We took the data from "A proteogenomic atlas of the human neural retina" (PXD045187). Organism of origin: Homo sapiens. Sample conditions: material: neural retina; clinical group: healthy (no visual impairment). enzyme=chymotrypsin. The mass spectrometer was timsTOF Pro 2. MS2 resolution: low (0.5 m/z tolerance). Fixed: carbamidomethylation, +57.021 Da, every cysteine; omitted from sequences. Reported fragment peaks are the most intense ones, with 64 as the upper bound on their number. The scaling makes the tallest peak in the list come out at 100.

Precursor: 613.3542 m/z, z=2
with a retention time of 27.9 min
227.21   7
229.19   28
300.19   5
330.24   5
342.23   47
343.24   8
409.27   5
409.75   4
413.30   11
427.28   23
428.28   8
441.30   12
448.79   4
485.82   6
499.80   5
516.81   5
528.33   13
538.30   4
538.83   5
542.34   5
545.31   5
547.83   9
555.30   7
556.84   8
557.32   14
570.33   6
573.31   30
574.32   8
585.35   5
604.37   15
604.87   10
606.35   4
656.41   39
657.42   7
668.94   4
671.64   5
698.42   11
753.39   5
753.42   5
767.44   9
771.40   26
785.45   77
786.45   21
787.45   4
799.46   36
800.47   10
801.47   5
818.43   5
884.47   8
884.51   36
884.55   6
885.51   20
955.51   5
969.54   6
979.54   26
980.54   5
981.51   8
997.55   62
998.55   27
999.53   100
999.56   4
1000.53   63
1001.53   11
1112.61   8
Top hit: ILDVEKTPTPL
Match confidence: near certain
PTMs: none
Molecular formula: C56H96N12O18
Monoisotopic mass: 1224.6966 Da
Mass error: -2.2 ppm
Backbone bonds with an ion: 9 of 10
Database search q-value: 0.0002
Protein: Synaptic vesicle membrane protein VAT-1 homolog-like (VAT1L, Q9HCJ6)
Position in protein: 377-387
Organism: Homo sapiens
Peak assignments:
- 227.21: b2
- 229.19: y2
- 330.24: y3
- 342.23: b3
- 409.27: y4-H2O
- 413.30: a4
- 427.28: y4
- 428.28: y4 13C
- 441.30: b4
- 528.33: y5
- 542.34: a5
- 547.83: b10++ or y10-H2O++
- 556.84: y10++
- 570.33: b5
- 604.37: p-H2O++
- 656.41: y6
- 657.42: y6 13C
- 698.42: b6
- 767.44: y7-H2O
- 785.45: y7
- 786.45: y7 13C
- 799.46: b7
- 800.47: b7 13C
- 884.51: y8
- 969.54: a9
- 979.54: b9-H2O
- 981.51: y9-H2O
- 997.55: b9
- 998.55: b9 13C
- 999.53: y9
- 1112.61: y10